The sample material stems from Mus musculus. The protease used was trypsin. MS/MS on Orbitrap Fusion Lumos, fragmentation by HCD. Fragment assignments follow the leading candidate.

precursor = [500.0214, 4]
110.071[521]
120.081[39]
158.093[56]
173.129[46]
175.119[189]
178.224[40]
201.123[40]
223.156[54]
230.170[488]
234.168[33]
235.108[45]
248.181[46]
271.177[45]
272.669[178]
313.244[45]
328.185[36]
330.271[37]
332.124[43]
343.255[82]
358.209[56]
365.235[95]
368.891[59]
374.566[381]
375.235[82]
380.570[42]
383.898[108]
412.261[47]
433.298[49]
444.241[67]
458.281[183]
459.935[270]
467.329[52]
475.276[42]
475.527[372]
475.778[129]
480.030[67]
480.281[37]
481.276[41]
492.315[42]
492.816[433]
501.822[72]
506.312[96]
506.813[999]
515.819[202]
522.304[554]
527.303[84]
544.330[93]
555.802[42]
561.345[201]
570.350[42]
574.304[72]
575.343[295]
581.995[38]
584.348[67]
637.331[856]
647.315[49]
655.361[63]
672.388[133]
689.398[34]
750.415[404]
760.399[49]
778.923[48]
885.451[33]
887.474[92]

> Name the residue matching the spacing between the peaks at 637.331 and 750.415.
The spacing comes out at 113.084. That corresponds to leucine or isoleucine (L/I), residue mass 113.084.

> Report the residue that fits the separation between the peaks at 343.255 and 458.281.
They sit 115.026 apart, and that matches aspartate (D) (residue mass 115.027).

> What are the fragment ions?
175.119 y1; 375.235 y3; 522.304 y4; 637.331 y5; 750.415 y6; 887.474 y7; 444.241 y7++; 343.255 b1; 458.281 b2; 555.802 b5++; 158.093 y1-NH3; 271.177 y2-NH3; 358.209 y3-NH3; 778.923 y11-H3PO4++; 527.303 b3-H3PO4; 655.361 b4-H3PO4; 506.813 b5-H3PO4++; 575.343 b6-H3PO4++; 689.398 b8-H3PO4++; 475.527 precursor-H3PO4++++; 173.129 SL-CO internal; 201.123 SL internal; 235.108 FS internal; 110.071 immonium H; 120.081 immonium F; 230.170 whole tag; 475.778 precursor-H3PO4++++ iso1

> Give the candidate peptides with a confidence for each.
[+229.1629]-LDS[+79.9663]QK[+229.1629]HIDFSLR
How sure: secure
Other possibilities: none

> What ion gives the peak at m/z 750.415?
m/z 750.415 is due to y6, that is, the last 6 residues (IDFSLR), charge 1+.